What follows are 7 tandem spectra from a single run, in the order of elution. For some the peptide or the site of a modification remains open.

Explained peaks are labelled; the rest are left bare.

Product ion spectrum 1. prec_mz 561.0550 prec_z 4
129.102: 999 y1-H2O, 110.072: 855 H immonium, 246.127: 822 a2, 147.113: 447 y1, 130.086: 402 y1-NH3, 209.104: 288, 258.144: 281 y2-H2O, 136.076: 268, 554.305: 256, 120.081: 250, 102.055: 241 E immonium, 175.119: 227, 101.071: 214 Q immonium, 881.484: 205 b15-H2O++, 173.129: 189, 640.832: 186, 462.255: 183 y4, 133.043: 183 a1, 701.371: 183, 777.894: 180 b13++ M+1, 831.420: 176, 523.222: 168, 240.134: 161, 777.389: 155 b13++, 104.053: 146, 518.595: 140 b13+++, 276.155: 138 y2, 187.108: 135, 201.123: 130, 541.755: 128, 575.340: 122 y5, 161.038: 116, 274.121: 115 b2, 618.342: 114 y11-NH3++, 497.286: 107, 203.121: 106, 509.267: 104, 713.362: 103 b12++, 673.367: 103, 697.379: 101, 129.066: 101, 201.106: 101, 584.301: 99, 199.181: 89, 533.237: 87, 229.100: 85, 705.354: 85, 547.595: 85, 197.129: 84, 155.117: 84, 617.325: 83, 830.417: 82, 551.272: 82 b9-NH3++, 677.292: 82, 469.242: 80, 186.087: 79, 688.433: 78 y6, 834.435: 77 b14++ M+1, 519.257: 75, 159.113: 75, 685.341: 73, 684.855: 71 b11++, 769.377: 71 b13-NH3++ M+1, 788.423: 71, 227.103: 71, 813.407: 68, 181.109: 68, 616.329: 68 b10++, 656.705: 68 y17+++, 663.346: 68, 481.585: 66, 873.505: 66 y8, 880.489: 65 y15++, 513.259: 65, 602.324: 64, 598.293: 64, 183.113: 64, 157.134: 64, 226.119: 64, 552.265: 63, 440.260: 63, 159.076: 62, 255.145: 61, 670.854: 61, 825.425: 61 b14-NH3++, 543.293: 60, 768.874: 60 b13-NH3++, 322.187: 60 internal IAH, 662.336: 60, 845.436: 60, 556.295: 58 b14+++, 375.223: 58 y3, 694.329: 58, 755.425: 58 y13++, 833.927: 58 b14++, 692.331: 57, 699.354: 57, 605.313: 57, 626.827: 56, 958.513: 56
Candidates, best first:
#1 C(cam)IAHLHRTELHGQLISVEK (prob. 99%)
Mods: carbamidomethylation on C1; Calculated mass: 2240.1848 Da; Measured neutral mass: 2240.191 Da

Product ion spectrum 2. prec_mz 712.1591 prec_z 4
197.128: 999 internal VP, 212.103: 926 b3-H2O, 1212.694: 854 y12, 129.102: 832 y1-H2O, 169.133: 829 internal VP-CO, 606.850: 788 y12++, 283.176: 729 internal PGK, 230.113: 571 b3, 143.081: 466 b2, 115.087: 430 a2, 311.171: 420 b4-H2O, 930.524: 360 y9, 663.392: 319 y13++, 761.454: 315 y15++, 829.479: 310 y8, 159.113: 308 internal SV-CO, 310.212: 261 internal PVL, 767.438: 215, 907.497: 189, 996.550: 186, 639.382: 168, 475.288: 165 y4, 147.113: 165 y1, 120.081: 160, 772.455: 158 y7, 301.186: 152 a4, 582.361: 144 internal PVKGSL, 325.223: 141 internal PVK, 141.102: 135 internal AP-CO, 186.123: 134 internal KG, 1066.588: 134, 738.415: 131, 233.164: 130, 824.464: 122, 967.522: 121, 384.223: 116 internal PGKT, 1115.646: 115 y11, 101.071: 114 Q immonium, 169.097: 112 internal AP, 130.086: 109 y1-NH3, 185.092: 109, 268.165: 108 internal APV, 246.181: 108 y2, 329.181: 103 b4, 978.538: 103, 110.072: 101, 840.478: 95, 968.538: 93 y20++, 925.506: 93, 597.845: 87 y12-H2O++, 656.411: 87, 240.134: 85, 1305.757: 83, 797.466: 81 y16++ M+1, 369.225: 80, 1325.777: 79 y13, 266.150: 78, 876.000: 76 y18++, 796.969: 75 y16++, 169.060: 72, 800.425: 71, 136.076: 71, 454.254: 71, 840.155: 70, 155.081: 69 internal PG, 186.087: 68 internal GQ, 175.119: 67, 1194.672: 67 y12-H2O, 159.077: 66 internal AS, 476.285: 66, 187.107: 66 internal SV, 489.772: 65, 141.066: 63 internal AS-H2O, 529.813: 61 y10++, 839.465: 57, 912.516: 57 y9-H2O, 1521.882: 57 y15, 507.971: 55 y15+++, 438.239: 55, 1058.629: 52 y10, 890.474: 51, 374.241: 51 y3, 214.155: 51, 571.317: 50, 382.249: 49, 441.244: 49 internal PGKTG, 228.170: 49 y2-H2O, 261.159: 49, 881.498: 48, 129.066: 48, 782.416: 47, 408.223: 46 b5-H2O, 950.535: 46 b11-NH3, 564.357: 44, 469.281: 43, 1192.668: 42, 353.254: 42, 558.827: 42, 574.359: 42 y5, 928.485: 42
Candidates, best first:
#1 AASVPVKGSLGQGTAPVLPGKTGPTVTQVK (prob. 99%)
Mods: none; Calculated mass: 2844.6073 Da; Measured neutral mass: 2844.607 Da

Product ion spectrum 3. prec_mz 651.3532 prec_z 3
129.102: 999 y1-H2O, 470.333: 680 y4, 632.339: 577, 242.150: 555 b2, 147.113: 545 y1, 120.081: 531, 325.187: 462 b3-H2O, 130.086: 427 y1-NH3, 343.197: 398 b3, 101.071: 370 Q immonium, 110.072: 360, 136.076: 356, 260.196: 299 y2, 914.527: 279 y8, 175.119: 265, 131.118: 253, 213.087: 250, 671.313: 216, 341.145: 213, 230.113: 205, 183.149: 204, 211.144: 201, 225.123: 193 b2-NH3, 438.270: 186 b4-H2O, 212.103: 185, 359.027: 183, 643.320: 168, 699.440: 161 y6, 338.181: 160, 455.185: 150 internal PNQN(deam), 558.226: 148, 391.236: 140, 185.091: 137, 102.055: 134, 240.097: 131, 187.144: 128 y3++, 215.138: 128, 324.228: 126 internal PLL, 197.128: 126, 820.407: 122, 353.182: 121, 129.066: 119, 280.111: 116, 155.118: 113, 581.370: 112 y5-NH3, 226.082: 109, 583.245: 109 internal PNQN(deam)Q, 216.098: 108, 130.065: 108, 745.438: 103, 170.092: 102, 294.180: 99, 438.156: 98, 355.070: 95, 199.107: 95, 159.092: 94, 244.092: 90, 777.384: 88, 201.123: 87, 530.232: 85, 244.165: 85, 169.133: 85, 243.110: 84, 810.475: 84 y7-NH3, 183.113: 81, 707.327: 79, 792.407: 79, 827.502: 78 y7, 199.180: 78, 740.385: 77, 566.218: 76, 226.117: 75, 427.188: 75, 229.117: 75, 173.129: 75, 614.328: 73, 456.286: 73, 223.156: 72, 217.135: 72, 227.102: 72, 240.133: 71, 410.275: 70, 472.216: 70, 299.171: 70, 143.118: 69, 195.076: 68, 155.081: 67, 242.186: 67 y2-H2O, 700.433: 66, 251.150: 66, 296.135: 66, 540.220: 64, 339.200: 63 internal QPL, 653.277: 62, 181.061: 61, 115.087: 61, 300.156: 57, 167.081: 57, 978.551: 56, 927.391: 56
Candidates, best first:
#1 IQTLPNQN(deam)QSQTQPLLK (prob. 35%)
#2 IQTLPN(deam)QNQSQTQPLLK (prob. 25%)
#3 IQTLPNQ(deam)NQSQTQPLLK (prob. 20%)
#4 IQTLPNQNQ(deam)SQTQPLLK (prob. 15%)
These differ only in where the modification sits.
Measured neutral mass: 1951.038 Da

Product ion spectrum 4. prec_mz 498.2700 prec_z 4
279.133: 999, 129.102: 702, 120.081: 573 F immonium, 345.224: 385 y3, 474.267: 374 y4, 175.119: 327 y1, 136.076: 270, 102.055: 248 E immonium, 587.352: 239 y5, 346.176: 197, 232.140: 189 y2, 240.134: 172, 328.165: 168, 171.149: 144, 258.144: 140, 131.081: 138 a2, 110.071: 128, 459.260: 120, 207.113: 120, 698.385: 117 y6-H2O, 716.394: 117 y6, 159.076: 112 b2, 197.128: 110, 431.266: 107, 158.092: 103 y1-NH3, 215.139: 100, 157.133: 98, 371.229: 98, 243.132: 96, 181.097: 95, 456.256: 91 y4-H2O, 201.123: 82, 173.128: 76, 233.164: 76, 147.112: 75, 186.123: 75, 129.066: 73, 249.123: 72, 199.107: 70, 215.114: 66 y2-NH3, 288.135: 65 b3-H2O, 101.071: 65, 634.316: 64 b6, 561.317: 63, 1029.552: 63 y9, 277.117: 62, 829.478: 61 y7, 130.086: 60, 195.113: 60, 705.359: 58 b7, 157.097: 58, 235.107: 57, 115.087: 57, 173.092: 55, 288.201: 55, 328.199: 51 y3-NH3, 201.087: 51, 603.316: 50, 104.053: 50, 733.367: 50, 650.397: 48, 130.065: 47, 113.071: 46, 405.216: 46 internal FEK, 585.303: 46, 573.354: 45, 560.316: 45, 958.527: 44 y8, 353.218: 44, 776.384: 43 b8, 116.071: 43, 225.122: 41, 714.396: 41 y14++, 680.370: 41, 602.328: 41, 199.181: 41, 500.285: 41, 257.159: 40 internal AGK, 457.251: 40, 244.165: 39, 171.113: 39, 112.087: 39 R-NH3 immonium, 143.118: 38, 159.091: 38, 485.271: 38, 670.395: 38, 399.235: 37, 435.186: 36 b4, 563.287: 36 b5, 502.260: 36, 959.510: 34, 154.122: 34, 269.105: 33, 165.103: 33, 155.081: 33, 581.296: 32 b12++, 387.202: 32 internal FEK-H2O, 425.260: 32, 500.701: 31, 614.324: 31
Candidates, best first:
#1 ASFEKAAAGKAELELELGR (prob. 99%)
Mods: none; Calculated mass: 1989.0531 Da; Measured neutral mass: 1989.051 Da

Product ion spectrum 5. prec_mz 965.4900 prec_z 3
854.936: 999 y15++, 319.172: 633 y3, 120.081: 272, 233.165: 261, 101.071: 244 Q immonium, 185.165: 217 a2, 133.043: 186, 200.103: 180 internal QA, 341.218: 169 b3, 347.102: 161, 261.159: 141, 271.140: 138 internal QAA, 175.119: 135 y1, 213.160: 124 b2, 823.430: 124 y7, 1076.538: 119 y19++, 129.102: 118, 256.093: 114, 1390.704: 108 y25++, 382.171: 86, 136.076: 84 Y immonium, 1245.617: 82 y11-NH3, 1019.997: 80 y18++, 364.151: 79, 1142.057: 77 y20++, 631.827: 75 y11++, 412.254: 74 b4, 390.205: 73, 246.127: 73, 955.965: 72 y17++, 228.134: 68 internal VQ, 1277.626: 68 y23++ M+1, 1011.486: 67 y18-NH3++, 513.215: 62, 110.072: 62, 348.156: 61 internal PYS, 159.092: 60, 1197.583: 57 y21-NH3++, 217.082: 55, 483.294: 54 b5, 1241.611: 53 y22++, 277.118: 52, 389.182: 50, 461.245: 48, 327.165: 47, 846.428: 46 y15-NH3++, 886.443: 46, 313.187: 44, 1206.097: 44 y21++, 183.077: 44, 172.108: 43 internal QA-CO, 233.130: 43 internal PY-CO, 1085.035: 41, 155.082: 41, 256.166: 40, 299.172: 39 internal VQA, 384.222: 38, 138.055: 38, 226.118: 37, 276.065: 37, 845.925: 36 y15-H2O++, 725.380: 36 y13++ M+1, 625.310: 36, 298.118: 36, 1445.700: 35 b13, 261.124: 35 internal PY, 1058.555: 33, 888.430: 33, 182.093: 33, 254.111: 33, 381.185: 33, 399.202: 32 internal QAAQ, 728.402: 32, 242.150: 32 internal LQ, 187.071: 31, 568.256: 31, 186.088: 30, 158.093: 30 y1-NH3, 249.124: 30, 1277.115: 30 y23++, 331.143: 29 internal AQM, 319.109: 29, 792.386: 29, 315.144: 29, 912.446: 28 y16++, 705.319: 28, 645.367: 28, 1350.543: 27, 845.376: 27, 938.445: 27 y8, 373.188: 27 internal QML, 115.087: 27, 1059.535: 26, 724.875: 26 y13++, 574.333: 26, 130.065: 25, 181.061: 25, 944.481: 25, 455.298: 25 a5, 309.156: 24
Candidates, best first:
#1 LVQAAQMLQSDPYSVPARDYLIDGSR with an M+1 precursor (prob. 90%)
Mods: none; Calculated mass: 2892.4440 Da; Measured neutral mass: 2893.448 Da (M+1 peak)

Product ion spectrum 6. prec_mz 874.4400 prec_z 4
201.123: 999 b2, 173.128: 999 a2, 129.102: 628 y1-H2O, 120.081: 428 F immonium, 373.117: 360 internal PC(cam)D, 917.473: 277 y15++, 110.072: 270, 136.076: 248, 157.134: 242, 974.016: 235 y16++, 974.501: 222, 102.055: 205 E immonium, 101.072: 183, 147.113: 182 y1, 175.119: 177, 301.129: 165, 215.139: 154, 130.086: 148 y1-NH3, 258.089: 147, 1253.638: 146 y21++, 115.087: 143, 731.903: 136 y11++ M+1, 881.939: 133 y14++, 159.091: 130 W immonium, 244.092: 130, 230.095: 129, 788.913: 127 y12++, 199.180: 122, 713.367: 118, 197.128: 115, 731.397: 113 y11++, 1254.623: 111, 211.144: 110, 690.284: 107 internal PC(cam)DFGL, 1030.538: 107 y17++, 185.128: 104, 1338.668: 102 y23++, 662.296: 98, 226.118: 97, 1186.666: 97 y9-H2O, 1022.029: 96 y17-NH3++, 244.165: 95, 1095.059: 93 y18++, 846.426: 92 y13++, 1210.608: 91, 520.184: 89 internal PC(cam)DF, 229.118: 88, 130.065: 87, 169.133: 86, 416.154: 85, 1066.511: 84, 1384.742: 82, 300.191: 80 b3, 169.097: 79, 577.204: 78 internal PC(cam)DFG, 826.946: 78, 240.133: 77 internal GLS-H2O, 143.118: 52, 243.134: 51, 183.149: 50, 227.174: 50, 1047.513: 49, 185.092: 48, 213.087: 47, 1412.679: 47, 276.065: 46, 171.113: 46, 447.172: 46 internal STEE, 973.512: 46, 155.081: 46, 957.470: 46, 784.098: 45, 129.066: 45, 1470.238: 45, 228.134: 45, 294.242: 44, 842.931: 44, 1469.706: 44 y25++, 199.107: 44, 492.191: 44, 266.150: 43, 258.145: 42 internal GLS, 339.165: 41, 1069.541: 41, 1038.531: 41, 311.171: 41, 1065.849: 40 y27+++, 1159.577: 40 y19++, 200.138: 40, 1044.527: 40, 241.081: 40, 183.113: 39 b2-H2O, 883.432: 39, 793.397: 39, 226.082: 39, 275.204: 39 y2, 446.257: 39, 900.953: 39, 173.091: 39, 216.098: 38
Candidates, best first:
#1 TVVPC(cam)DFGLSTEEILAADDKELNRWC(cam)SLKK (prob. 99%)
Mods: carbamidomethylation on C5 and carbamidomethylation on C26; Calculated mass: 3493.7221 Da; Measured neutral mass: 3493.731 Da

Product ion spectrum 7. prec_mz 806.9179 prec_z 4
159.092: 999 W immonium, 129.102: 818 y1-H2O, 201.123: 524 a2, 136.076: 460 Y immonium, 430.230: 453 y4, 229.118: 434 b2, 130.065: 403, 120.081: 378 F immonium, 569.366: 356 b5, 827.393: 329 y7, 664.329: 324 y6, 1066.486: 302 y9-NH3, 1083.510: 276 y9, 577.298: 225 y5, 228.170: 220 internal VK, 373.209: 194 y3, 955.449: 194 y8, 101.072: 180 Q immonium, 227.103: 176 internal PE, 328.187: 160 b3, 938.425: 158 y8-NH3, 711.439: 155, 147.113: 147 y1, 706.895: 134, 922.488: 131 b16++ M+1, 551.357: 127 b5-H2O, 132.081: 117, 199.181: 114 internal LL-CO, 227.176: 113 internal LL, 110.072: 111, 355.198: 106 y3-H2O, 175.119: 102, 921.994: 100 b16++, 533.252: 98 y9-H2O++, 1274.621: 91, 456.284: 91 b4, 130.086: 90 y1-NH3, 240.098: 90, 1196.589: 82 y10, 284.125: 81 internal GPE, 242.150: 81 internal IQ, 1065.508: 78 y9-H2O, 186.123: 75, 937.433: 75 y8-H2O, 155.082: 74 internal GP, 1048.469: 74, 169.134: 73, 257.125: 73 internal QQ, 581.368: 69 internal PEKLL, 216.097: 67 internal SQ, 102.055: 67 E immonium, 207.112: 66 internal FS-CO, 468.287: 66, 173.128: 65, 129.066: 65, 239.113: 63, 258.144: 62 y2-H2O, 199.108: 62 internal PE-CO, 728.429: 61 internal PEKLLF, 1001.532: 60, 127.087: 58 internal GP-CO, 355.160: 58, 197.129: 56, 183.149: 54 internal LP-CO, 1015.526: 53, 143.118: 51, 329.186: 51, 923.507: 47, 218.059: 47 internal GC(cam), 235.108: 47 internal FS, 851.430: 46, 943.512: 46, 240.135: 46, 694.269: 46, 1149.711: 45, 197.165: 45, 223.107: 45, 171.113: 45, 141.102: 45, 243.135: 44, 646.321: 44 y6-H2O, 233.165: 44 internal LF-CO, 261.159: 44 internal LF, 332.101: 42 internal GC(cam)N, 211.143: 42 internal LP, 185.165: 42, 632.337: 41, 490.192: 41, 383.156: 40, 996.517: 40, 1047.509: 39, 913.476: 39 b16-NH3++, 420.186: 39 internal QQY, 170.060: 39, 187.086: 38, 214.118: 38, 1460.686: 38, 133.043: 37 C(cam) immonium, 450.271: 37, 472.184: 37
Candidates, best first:
#1 DIVKLPEKLLFSQGC(cam)NWIQQYSFGPEK (prob. 99%)
Mods: carbamidomethylation on C15; Calculated mass: 3223.6376 Da; Measured neutral mass: 3223.642 Da

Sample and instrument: The sample analysed here came from Homo sapiens. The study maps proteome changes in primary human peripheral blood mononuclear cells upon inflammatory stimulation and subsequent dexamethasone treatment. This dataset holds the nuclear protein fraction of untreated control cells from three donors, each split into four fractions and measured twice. Proteolysis was carried out with trypsin. Fragmentation by HCD.